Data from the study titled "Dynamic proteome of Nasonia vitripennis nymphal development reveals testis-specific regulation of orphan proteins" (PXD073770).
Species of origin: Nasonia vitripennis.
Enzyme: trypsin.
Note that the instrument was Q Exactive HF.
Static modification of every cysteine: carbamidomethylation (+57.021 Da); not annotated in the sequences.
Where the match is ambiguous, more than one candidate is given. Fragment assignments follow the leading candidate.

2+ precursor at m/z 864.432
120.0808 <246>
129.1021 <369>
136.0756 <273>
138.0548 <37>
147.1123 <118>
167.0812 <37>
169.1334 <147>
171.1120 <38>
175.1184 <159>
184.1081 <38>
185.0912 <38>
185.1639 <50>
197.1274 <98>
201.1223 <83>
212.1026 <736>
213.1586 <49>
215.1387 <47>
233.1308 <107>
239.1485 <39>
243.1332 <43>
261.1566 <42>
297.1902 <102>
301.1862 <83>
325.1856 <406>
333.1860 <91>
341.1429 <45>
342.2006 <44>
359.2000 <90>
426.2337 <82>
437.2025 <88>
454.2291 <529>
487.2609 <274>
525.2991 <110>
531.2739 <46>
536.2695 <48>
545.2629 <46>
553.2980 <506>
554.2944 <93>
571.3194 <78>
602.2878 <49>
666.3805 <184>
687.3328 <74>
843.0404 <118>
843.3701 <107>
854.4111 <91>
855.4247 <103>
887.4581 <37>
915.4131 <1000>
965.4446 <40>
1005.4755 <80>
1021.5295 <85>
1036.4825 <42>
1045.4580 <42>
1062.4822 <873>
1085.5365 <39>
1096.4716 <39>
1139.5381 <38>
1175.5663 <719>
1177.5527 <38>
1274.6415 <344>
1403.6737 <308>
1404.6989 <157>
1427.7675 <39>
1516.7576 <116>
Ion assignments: 175.1184 y1 +R, 359.2000 y3 +PS, 487.2609 y4 +Q, 602.2878 y5 +D, 915.4131 y8 +PSE, 1062.4822 y9 +F, 1175.5663 y10 +I, 1274.6415 y11 +V, 1403.6737 y12 +E, 1516.7576 y13 +I, 212.1026 b2 +PN, 325.1856 b3 +I, 454.2291 b4 +E, 553.2980 b5 +V, 666.3805 b6 +I, 1045.4580 y9-NH3, 437.2025 b4-NH3, 536.2695 b5-NH3, 184.1081 a2, 297.1902 a3, 426.2337 a4, 525.2991 a5, 855.4247 p-H2O++, 167.0812 int PS-H2O, 185.0912 int PS, 185.1639 int VI-CO, 213.1586 int VI, 215.1387 int IE-CO, 243.1332 int IE, 261.1566 int IF, 341.1429 int DQP, 342.2006 int IEV, 120.0808 Imm-F
Interpretation: PNIEVIFPSEDQPSR (0.99)
Chemical formula: C76H118N20O26 | Theoretical neutral mass: 1726.8526 Da | Intensity explained: 73% | Cleavages seen: 10 of 14 | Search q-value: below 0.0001 | Taxon: Nasonia vitripennis | Neutral mass: 1726.849 Da